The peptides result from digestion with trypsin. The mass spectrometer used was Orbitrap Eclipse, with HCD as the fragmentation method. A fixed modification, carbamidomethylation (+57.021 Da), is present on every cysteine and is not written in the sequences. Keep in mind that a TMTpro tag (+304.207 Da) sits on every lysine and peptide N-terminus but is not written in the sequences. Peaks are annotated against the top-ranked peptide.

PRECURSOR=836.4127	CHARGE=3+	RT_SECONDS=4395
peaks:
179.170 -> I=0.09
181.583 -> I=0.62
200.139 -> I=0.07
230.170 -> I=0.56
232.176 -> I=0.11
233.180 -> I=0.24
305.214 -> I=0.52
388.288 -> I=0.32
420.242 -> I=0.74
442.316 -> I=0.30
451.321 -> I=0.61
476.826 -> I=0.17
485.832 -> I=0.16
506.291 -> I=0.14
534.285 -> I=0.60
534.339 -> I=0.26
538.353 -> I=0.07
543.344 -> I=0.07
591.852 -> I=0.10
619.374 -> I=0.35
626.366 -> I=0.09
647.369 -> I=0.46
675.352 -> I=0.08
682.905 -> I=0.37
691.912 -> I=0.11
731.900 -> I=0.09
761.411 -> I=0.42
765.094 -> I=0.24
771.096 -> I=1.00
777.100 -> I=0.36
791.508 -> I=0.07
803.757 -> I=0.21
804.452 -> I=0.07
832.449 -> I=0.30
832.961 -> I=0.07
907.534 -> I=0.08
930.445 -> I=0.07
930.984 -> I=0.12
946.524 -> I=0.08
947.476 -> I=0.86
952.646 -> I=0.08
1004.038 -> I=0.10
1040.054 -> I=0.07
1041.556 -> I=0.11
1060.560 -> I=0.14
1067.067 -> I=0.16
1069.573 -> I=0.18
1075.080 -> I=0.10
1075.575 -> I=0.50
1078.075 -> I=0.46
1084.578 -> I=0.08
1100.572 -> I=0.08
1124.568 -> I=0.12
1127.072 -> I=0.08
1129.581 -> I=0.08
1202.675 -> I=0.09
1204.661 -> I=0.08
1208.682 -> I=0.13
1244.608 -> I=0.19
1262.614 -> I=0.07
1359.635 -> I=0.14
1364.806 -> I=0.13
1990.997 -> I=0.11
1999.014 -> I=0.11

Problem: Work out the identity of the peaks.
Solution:
mz,ion
451.321,y1 +K
442.316,y2++ +K
420.242,b1 +D
534.285,b2 +N
647.369,b3 +I
761.411,b4 +N
832.449,b5 +A
947.476,b6 +D
1060.560,b7 +L
952.646,y3-H3PO4
476.826,y3-H3PO4++
534.339,y4-H3PO4++
591.852,y5-H3PO4++
675.352,y6-H3PO4++
731.900,y7-H3PO4++
930.445,b6-NH3
1129.581,b8-H3PO4
1244.608,b9-H3PO4
1359.635,b10-H3PO4
506.291,a2
619.374,a3
804.452,a5
803.757,p-H3PO4+++
305.214,intact tag

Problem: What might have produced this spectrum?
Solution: DNINADLS[Phospho]DDS[Phospho]KK
Posterior probability: 0.99

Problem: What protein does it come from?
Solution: Uncharacterized protein (PF3D7_1327300, A0A5K1K8E0), residues 5 to 17.